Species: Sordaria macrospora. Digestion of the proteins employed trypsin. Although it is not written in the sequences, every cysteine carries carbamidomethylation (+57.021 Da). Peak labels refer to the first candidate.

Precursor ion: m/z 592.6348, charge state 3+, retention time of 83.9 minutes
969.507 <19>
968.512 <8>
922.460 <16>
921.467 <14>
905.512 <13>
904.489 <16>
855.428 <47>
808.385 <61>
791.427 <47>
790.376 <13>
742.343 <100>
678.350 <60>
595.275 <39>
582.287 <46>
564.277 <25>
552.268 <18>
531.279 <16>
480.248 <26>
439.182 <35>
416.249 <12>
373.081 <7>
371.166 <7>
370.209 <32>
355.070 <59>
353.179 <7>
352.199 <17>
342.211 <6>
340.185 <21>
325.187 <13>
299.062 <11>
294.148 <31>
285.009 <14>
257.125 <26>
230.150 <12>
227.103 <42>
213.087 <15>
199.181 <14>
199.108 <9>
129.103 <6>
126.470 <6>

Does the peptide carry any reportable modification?
Affirmative: oxidation on M15.

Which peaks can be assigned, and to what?
294.148 y2 | 480.248 y4 | 595.275 y5 | 742.343 y6 | 855.428 y7 | 968.512 y8 | 257.125 b3 | 370.209 b4 | 582.287 b6 | 808.385 b8 | 921.467 b9 | 129.103 y1-H2O | 230.150 y2-CH4SO | 416.249 y4-CH4SO | 531.279 y5-CH4SO | 678.350 y6-CH4SO | 791.427 y7-CH4SO | 352.199 b4-H2O | 353.179 b4-NH3 | 564.277 b6-H2O | 790.376 b8-H2O | 342.211 a4 | 199.108 PE-CO internal | 213.087 PD internal | 227.103 PE internal | 340.185 PEL internal | 439.182 PDPE internal | 552.268 PDPEL internal

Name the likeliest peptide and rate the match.
QGALPDPELIFDSVM(ox)K (confidence 99%)